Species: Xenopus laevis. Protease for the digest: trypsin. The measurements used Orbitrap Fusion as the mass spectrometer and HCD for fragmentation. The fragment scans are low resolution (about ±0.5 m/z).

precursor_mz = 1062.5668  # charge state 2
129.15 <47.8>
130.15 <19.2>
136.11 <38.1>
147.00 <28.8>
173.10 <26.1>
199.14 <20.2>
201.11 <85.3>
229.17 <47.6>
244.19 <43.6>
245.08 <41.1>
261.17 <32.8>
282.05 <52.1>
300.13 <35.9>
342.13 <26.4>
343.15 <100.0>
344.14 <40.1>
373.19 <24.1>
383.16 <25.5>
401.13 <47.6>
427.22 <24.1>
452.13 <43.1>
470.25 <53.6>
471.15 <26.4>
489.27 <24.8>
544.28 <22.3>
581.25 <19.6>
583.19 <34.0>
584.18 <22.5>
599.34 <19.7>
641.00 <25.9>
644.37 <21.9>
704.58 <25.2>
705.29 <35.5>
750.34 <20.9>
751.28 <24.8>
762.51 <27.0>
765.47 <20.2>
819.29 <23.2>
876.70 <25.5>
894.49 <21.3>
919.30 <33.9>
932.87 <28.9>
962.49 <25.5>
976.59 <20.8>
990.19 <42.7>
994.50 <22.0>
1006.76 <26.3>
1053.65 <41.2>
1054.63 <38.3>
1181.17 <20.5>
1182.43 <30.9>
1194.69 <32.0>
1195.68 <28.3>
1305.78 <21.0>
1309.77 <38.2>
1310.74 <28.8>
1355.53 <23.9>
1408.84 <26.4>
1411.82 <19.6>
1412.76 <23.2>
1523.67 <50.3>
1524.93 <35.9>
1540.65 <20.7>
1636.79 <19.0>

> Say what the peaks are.
201.11 [b2]; 470.25 [b5-H2O]; 282.05 [b3-H2O]; 1523.67 [y13]; 129.15 [y1-H2O]; 401.13 [b4]; 1053.65 [parent-H2O++]; 1309.77 [y11]; 300.13 [b3]; 705.29 [y12++]; 1194.69 [y10]; 1310.74 [y11 isotope]; 147.00 [y1]; 1195.68 [y10 isotope]; 762.51 [y13++]; 1408.84 [y12]; 173.10 [a2]; 383.16 [b4-H2O]; 962.49 [y17++]; 373.19 [y3 or a4]; 819.29 [y14++ or b15++]; 644.37 [y5]; 894.49 [y7]; 1636.79 [b15 or y14]

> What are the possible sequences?
(+42.01)-ASVTSIDVDATQHLRDILK
Est. probability: 0.99

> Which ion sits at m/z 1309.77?
m/z 1309.77 represents y11, namely the last 11 residues (DATQHLRDILK), charge 1+.